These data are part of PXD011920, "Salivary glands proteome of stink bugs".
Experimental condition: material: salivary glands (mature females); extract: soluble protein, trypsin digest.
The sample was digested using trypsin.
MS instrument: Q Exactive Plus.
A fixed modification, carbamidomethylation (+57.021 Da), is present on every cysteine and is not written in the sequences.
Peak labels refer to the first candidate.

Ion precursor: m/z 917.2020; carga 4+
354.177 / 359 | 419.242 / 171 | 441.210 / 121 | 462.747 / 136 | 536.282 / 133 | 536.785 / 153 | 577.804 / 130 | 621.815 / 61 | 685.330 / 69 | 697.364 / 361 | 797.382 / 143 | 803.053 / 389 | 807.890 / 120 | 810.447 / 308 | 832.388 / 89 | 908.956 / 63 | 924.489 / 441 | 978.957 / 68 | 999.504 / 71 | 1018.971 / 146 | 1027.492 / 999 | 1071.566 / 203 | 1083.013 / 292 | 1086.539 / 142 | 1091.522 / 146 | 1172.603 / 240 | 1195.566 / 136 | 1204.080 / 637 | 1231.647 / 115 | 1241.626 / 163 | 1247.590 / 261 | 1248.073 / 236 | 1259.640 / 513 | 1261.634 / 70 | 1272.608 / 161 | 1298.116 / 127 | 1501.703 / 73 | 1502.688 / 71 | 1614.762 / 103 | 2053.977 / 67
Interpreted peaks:
419.242  y3 +LMR
999.504  y8
1086.539  y9 +S
1272.608  y10 +W
1614.762  y13 +LND
807.890  y13²⁺
978.957  y16²⁺ +NEV
2053.977  y17 +P
1027.492  y17²⁺
685.330  y17³⁺
1091.522  y18²⁺ +Q
1204.080  y20²⁺ +PQ
803.053  y20³⁺
1247.590  y21²⁺ +S
1298.116  y22²⁺ +T
697.364  b7
810.447  b8 +I
924.489  b9 +N
462.747  b9²⁺
1071.566  b10 +F
536.282  b10²⁺
1172.603  b11 +T
1259.640  b12 +S
1018.971  y17-NH3²⁺
1083.013  y18-NH3²⁺
1195.566  y20-NH3²⁺
577.804  b11-H2O²⁺
1241.626  b12-H2O
621.815  b12-NH3²⁺
1231.647  a12
354.177  PQQ internal
441.210  SPQQ internal
536.785  b10²⁺ 13C
Call: TDRPAGVINFTSPQQPNEVLNDWSHNLTDLMR
Reliability: probable
Modifications: none
Molecular formula: C158H245N47O52S
Mass error: +2.6 ppm
Cleavages seen: 14 of 31
Observed mass: 3664.779 Da
Residues the ladder does not order: T1-V7, P13-Q14, N17-V19, L20-D22, H25-D29, L30-R32